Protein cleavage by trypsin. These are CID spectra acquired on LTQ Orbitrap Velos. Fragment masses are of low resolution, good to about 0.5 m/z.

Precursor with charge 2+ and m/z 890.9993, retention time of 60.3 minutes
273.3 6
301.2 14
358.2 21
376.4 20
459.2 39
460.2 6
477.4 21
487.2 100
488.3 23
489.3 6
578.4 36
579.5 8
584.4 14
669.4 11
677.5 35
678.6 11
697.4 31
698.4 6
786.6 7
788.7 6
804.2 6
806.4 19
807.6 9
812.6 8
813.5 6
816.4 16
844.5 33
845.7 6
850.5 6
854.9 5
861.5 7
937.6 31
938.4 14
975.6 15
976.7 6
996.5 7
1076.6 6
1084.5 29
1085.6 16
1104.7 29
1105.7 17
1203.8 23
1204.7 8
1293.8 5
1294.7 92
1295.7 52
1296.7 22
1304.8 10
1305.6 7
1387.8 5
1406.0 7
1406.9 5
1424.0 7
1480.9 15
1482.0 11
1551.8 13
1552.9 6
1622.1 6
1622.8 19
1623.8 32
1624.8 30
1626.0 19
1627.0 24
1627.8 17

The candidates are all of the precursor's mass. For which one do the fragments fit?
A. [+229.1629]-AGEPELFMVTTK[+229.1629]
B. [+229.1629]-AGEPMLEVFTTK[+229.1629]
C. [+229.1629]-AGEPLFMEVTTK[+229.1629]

C, i.e. [+229.1629]-AGEPLFMEVTTK[+229.1629]. Totals of matched b and y ions: 15 for A, 13 for B and 21 for C.

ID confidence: confident, 99%
Fragment assignments: 273.3 (a1+), 301.2 (b1+), 358.2 (b2+), 376.4 (y1+), 459.2 (a3+), 477.4 (y2+), 487.2 (b3+), 488.3 (b3+ M+1), 578.4 (y3+), 579.5 (y3+ M+1), 584.4 (b4+), 669.4 (a5+), 677.5 (y4+), 678.6 (y4+ M+1), 697.4 (b5+), 698.4 (b5+ M+1), 806.4 (y5+), 844.5 (b6+), 845.7 (b6+ M+1), 937.6 (y6+), 938.4 (y6+ M+1), 975.6 (b7+), 976.7 (b7+ M+1), 1076.6 (a8+), 1084.5 (y7+), 1085.6 (y7+ M+1), 1294.7 (y9+), 1295.7 (y9+ M+1), 1304.8 (b10+), 1305.6 (b10+ M+1), 1387.8 (b11-H2O+), 1480.9 (y11+), 1482.0 (y11+ M+1)